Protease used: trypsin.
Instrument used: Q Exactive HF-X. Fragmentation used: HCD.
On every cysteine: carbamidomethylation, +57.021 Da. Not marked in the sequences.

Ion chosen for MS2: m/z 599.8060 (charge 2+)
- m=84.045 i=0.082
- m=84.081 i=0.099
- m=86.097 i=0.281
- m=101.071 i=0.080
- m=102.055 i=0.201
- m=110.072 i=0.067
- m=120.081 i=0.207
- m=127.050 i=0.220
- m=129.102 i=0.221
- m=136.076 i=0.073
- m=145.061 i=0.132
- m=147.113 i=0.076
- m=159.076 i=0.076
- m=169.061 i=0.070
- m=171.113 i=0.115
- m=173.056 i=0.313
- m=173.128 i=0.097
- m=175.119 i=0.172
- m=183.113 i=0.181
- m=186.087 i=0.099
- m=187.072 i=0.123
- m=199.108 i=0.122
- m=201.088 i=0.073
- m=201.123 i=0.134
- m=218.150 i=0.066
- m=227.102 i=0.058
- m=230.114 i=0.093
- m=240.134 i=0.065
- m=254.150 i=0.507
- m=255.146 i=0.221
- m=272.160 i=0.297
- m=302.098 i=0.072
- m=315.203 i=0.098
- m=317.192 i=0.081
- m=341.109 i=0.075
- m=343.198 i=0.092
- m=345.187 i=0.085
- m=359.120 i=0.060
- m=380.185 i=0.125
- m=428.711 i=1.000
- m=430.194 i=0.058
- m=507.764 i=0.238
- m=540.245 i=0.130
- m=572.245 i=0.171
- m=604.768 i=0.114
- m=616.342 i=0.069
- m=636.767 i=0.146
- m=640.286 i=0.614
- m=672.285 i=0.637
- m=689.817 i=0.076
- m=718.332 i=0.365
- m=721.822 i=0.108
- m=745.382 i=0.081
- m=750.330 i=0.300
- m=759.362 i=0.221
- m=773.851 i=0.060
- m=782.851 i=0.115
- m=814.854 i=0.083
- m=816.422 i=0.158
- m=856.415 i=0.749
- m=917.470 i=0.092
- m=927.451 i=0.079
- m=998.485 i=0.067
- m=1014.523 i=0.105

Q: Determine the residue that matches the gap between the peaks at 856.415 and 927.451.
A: gap=71.036; residue=alanine (A); residue mass=71.037

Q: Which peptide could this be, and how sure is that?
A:
- LSAAPPTEDAAR (high)

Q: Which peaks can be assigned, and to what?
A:
- y_1, 175.119
- y_3, 317.192
- y_7, 759.362
- y_7(2+), 380.185
- y_8, 856.415
- y_8(2+), 428.711
- y_9, 927.451
- y_10, 998.485
- b_2, 201.123
- b_3, 272.160
- b_4, 343.198
- b_2-18, 183.113
- b_3-18, 254.150
- a_2, 173.128
- a_4, 315.203
- int(SAA), 230.114
- int(AAP), 240.134
- imm E-18, 84.045
- imm L/I, 86.097
- imm E, 102.055